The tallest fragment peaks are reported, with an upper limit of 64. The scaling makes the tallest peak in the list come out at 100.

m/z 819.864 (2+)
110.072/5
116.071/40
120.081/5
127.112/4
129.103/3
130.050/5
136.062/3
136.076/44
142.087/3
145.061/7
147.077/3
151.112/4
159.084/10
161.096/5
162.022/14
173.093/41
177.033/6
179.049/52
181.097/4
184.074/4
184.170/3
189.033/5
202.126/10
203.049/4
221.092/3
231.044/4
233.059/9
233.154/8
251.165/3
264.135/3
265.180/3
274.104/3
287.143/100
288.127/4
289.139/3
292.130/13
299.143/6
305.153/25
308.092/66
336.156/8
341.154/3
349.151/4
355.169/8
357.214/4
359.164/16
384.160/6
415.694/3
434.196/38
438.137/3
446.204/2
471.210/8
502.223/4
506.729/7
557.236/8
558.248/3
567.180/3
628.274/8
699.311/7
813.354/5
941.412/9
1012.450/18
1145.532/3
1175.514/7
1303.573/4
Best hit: (ac)-VDYHAANQAYQYGP 99%
Mods: acetylation on the N-terminus
Molecular formula: C74H99N19O24
Calculated mass: 1637.7110 Da
Explained intensity: 32%
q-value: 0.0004
Protein's organism: Mus musculus
Neutral mass: 1637.713 Da
Residues the ladder does not order: D2-H4
Marked peaks: imm(H) = 110.072, y1 = 116.071, imm(Y) = 136.076, b1 = 142.087, y2 = 173.093, y3 = 336.156, QYG internal = 349.151, y4-H2O = 446.204, b8++ = 471.210, b9++ = 506.729, b4 = 557.236, b5 = 628.274, b6 = 699.311, b7 = 813.354, b8 = 941.412, b9 = 1012.450, b10 = 1175.514, b11 = 1303.573

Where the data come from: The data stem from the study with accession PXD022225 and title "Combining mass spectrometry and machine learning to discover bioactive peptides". Taxon: Mus musculus. Prep note: protease digestion skipped. Ion dissociation was performed by HCD.